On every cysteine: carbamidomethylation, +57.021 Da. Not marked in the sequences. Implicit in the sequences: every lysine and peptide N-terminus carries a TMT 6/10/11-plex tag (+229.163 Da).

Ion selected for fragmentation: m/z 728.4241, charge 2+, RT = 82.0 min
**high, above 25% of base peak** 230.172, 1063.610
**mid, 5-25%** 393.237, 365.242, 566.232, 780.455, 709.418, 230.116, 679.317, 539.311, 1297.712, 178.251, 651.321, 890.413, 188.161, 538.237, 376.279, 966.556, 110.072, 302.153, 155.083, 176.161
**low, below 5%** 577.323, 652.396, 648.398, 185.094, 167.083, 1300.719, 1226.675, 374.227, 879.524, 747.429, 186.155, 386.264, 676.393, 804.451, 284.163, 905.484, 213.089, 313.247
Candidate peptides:
- YPSVAGIM(+31.99)K | highly likely
Molecular formula: C60[13C]8H112N12[15N]2O18S | Monoisotopic mass: 1454.8209 Da | Share of listed intensity explained: 65% | Backbone bonds with an ion: 8 of 8 | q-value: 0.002 | Order taken from the database: none
Ion assignments: cleaved tag = 230.172; internal-PSV = 284.163; a1 = 365.242; y1 = 376.279; b1 = 393.237; y2 = 539.311; b3 = 577.323; a4 = 648.398; y3 = 652.396; b4 = 676.393; y4 = 709.418; b5 = 747.429; y5 = 780.455; b6 = 804.451; y6 = 879.524; y7 = 966.556; y8 = 1063.610

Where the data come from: The sample was obtained from Desulfitobacterium hafniense DCB-2. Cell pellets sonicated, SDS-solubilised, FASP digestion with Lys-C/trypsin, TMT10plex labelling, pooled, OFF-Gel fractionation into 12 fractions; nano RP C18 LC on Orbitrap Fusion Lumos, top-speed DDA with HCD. Sample conditions: strain: DCB-2; material: cells; extract: OFF-Gel peptide fraction; fraction: 12. Digestion enzyme: trypsin. Instrument and fragmentation method: Orbitrap Fusion Lumos, HCD.